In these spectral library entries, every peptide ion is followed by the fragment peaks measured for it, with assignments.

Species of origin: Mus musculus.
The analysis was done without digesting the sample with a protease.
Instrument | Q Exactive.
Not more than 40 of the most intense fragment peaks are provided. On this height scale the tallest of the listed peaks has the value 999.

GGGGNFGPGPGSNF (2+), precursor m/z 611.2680
110.071,102 120.080,999(imm(F)) 129.102,180 136.075,360 166.086,280(y1) 200.138,218 228.133,101 229.093,114(b4) 246.075,82 263.102,88(y2-17)
280.128,112(y2) 298.113,91 309.154,164(int. GPGP) 326.107,252(b5-17) 343.135,136(b5) 371.133,147 400.157,98 428.154,110 445.180,191 455.165,170
473.175,304(b6-17) 490.202,146(b6) 504.208,110(y5-17) 511.213,126 512.184,122 521.233,324(y5) 530.196,122(b7-17) 568.232,133 578.253,103(y6) 675.306,343(y7)
684.270,105(b9-17) 697.292,125 715.302,86(y8-17) 732.328,434(y8) 879.454,96 994.478,271 1057.429,87 1355.658,122 1543.736,90 1630.758,123
Match confidence: 0.99

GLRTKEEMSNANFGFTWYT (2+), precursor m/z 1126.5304
120.081,154(imm(F)) 129.102,78 136.076,124(imm(Y)) 159.091,179(imm(W)) 260.138,94(int. TW-28) 263.139,111 283.128,104(y2) 288.134,216(int. TW) 322.154,129(int. WY-28) 327.213,78(b3)
350.149,77(int. WY) 814.441,106(b7) 945.480,94(b8) 1146.551,125(b10) 1217.589,164(b11) 1331.634,198(b12) 1450.699,125(a13) 1478.710,207(b13) 1518.677,90 1535.716,139(b14)
1590.738,95 1654.807,142 1665.769,82(b15-17) 1682.804,235(b15) 1738.795,87 1748.803,131 1765.832,358(b16-18) 1783.834,312(b16) 1880.885,88 1907.902,236
1924.890,133 1941.919,171(a17) 1951.904,203(b17-18) 1969.917,236(b17) 2087.957,104 2104.986,99(a18) 2114.967,108(b18-18) 2132.975,256(b18) 2234.022,200 2252.040,999(p)
Match confidence: 0.99